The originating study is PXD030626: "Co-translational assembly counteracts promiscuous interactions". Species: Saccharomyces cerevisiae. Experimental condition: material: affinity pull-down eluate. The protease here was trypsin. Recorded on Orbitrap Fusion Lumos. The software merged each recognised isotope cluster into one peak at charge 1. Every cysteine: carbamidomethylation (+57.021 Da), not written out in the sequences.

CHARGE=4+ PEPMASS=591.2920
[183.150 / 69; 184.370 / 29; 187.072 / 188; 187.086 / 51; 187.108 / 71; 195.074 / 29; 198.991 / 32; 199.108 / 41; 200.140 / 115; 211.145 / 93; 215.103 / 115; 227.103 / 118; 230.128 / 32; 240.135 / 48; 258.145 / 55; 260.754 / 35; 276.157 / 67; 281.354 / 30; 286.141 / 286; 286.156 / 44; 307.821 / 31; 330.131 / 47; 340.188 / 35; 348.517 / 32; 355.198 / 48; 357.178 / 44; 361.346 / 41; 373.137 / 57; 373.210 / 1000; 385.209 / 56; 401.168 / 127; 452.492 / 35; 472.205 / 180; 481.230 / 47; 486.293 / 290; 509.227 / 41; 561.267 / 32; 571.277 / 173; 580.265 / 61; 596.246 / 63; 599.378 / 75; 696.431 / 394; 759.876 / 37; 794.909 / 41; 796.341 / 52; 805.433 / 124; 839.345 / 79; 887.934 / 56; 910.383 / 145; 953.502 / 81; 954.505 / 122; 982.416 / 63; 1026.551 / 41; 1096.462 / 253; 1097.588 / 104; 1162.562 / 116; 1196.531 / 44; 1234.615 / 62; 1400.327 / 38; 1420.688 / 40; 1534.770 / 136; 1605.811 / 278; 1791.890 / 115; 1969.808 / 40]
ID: ADVDAVWAGWGHASENPLLPEK (99%)
PTMs: none; Mass error: -0.0 ppm; Matched intensity: 66%; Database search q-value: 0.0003; From protein: Acetyl-CoA carboxylase (ACC1, Q00955); Species: Saccharomyces cerevisiae; Observed mass: 2361.139 Da; Order not fixed by the main ion series: A1-D2, G9-H12, S14-N16, E21-K22
Peak assignments:
276.157 y2
373.210 y3
187.108 y3^2
486.293 y4
599.378 y5
696.431 y6
1026.551 y9
1097.588 y10
1534.770 y14
1605.811 y15
1791.890 y16
187.072 b2
286.141 b3
401.168 b4
472.205 b5
571.277 b6
355.198 y3-H2O
887.934 y16-NH3^2
258.145 a3
183.150 int. PL-CO
199.108 int. PE-CO
211.145 int. PL
215.103 int. DV
227.103 int. PE
286.156 int. VW
330.131 int. DVD
340.188 int. LPE
385.209 int. VDAV